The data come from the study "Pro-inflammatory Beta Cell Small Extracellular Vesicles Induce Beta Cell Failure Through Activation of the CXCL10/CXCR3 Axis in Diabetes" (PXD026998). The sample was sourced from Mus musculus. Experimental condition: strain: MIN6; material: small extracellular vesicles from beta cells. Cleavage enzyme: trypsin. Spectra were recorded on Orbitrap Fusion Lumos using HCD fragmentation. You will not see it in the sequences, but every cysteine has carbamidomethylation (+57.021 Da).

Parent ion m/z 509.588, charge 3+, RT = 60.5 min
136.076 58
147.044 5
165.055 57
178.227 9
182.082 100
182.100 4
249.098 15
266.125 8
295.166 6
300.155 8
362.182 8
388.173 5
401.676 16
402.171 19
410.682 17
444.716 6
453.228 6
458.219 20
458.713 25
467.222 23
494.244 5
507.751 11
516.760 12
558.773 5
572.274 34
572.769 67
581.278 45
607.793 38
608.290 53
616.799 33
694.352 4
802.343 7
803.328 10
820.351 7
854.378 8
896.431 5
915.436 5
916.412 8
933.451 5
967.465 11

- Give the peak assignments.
    182.08 y1 +Y
  295.17 y2 +L
  266.13 b2 +QH
  820.35 b7
  410.68 b7^2
  467.22 b8^2 +L
  516.76 b9^2 +V
  581.28 b10^2 +E
  616.80 b11^2 +A
  249.10 b2-17
  362.18 b3-17
  802.34 b7-18
  803.33 b7-17
  401.68 b7-18^2
  402.17 b7-17^2
  915.44 b8-18
  916.41 b8-17
  458.22 b8-18^2
  458.71 b8-17^2
  507.75 b9-18^2
  572.27 b10-18^2
  572.77 b10-17^2
  607.79 b11-18^2
  608.29 b11-17^2
  300.16 int. VEA
  136.08 immonium Y

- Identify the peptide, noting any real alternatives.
  QHLCGSHLVEALY, probability 0.99

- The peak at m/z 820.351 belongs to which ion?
  m/z 820.351: b7, the first 7 residues (QHLCGSH), charge 1+.

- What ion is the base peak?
  Assignment for m/z 182.082: y1, i.e. the last residue (Y), charge 1+.

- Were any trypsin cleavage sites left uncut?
  No, none.